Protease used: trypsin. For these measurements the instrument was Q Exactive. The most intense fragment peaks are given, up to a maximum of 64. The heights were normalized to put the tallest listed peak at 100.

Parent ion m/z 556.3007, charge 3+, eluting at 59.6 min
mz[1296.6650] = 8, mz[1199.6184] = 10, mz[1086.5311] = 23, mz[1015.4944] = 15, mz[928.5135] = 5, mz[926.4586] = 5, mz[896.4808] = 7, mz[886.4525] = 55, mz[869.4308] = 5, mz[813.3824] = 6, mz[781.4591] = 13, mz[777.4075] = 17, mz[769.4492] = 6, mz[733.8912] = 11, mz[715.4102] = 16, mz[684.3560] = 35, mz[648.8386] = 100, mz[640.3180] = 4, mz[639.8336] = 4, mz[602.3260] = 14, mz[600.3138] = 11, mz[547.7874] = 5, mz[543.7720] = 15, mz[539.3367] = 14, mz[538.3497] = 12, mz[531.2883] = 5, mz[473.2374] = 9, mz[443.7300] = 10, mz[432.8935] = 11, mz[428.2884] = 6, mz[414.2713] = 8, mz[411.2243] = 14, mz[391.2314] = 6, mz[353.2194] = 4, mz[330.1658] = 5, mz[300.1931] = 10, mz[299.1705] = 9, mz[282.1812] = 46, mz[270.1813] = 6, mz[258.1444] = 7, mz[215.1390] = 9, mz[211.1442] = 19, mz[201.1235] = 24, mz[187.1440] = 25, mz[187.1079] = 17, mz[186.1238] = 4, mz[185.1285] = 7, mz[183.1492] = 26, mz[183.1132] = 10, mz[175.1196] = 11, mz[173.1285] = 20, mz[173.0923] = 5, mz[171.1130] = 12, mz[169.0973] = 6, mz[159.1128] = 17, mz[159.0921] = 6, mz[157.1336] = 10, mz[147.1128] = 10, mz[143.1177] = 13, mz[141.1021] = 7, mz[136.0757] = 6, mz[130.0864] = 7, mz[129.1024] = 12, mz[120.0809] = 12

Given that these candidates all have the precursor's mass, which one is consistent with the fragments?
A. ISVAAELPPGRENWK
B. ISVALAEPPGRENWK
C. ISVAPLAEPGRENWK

Option C.

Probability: 0.99
Fragment annotation:
- y1, 147.1128
- y7, 886.4525
- y7^2, 443.7300
- y8, 1015.4944
- y9, 1086.5311
- y9^2, 543.7720
- y10, 1199.6184
- y10^2, 600.3138
- y11, 1296.6650
- y11^2, 648.8386
- y12^2, 684.3560
- y13^2, 733.8912
- y14^2, 777.4075
- b2, 201.1235
- b3, 300.1931
- y1-H2O, 129.1024
- y1-NH3, 130.0864
- y7-NH3, 869.4308
- y11-H2O^2, 639.8336
- b2-H2O, 183.1132
- b3-H2O, 282.1812
- b4-H2O, 353.2194
- b12-NH3^2, 602.3260
- a2, 173.1285
- int. AP-CO, 141.1021
- int. VA-CO, 143.1177
- int. LA-CO, 157.1336
- int. SV-CO, 159.1128
- int. AP, 169.0973
- int. VA, 171.1130
- int. PL-CO, 183.1492
- int. LA, 185.1285
- int. SV, 187.1079
- int. PL, 211.1442
- int. SVA, 258.1444
- int. PLAE, 411.2243
- imm W, 159.0921